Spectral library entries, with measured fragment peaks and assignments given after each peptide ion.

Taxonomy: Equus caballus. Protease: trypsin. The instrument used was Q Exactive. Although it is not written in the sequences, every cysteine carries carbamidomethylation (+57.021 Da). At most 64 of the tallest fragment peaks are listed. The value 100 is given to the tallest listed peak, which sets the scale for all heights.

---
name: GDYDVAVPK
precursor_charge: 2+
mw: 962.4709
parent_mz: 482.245
mz_values: [101.072,102.056,105.067,110.072,119.050,120.081,127.051,129.103,130.087,133.044,136.076,143.118,145.061,146.061,147.113,157.134,158.093,171.113,173.056,173.129,175.120,179.049,187.108,187.145,197.129,199.109,201.124,215.104,215.140,226.119,226.156,233.093,244.166,251.103,254.151,279.099,286.141,290.115,343.235,378.167,385.209,414.272,449.205,450.637,513.340,535.291,628.369,676.344]
intensity_values: [12,5,9,19,4,12,27,37,11,5,100,7,10,13,25,8,5,6,7,11,11,6,5,5,2,4,12,9,5,2,10,5,86,21,2,15,17,4,7,6,4,3,5,5,5,3,7,6]
ann: [null,null,null,null,null,null,null,"y1-H2O","y1-NH3",null,"imm(Y)","internal VA-CO","a2",null,"y1",null,null,"internal VA","b2",null,null,null,"internal DV-CO",null,"internal VP",null,null,"internal DV",null,null,"y2-H2O",null,"y2","internal DY-CO",null,"internal DY","internal DVA",null,"y3","internal YDV","internal DVAV","y4","internal YDVA",null,"y5",null,"y6",null]
Certainty: 99%

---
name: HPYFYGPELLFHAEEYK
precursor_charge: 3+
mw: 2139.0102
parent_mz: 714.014
mz_values: [110.072,120.081,127.087,129.103,130.087,136.076,147.113,155.082,166.062,187.108,199.108,201.087,209.104,227.103,233.129,235.119,243.117,257.140,261.124,268.108,283.145,284.125,285.135,310.177,311.140,320.137,330.130,338.146,340.187,356.173,380.173,388.683,398.183,398.219,408.193,421.209,439.220,467.190,485.216,545.251,550.252,568.263,614.258,630.252,639.300,716.860,727.344,747.327,765.337,776.359,777.371,923.427,945.431,973.423,991.433,1036.513,1058.504,1086.507,1104.517,1149.597,1199.593,1346.659,1432.717,1433.710]
intensity_values: [100,27,3,24,15,48,20,5,3,10,4,4,11,10,24,49,3,3,19,2,13,8,10,22,6,6,6,4,4,5,28,9,3,4,10,5,3,8,5,4,3,5,5,5,16,3,3,9,14,19,6,17,3,12,9,7,3,7,6,3,4,4,5,5]
ann: ["imm(H)","imm(F)","internal GP-CO","y1-H2O","y1-NH3","imm(Y)","y1","internal GP",null,null,"internal PE-CO","internal AE","internal HA","internal PE","internal PY-CO","b2",null,"internal FH-CO","internal PY",null,"internal YF-CO","internal GPE","internal FH","y2","internal YF","internal HAE-H2O","internal AEE","internal HAE","internal PEL","internal FHA","b3-H2O","y6(2+)","b3","internal LFH","internal PYF","y3-H2O","y3","internal HAEE","internal FHAE","b4","y4-H2O","y4",null,null,"y5","y12(2+)",null,"b6-H2O","b6","y6",null,"y7",null,"b8-H2O","b8","y8",null,"b9-H2O","b9","y9","b10-H2O","b11-H2O","y12","y12 M+1"]
Certainty: 99%